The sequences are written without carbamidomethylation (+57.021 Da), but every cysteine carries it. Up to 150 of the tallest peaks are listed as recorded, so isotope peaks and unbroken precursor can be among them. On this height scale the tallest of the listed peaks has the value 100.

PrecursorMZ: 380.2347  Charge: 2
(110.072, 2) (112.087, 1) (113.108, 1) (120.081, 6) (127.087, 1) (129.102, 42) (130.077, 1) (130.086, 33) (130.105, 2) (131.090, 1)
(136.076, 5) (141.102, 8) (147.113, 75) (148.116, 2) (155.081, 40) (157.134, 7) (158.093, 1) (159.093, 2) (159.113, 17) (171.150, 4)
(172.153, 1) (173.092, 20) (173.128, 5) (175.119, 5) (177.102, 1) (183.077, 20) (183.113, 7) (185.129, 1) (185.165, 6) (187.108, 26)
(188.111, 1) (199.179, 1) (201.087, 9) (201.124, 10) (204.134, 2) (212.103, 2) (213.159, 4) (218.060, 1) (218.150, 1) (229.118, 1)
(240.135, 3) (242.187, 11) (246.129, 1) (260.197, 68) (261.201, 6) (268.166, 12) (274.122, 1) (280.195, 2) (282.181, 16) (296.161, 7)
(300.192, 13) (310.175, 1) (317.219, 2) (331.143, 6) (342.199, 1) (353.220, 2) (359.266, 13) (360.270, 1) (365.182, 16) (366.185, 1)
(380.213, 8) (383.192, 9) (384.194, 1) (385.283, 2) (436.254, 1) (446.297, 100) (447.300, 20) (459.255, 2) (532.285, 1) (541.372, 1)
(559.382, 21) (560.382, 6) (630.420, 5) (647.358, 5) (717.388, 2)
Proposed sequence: EAISVIK
Reliability: 98%
PTMs: none
Elemental formula: C34H62N8O11
Calculated monoisotopic mass: 758.4538 Da
Intensity explained: 79%
Bonds covered: 6 of 6
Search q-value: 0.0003
Residues the ladder does not order: none
Peak annotations:
y4	446.297
y1	147.113
y2	260.197
y1-18	129.102
y1-17	130.086
SV internal	187.108
y5	559.382
y4 isotope	447.300
a2	173.092
b2-18	183.077
SV-28 internal	159.113
ISV-18 internal	282.181
ISV internal	300.192
y3	359.266
y2-18	242.187
IS internal	201.124
b4-18	383.192
b2	201.087
b3-18	296.161
AI-28 internal	157.134
IS-18 internal	183.113
VI-28 internal	185.165
y5 isotope	560.382
y2 isotope	261.201
IS-28 internal	173.128
y6	630.420
VI internal	213.159
y5^2	280.195
y1-18 isotope	130.105
y1 isotope	148.116
AI internal	185.129
y5-18	541.372
y3 isotope	360.270
y1-17 isotope	131.090
b4-18 isotope	384.194
SV internal isotope	188.111

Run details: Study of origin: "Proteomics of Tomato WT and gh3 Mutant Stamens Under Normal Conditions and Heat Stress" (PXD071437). Sample organism: Solanum lycopersicum. Conditions of this sample: strain: Micro-Tom; material: stamens from 10 mm floral buds. Proteins were cut into peptides with trypsin. Acquisition was done on Q Exactive.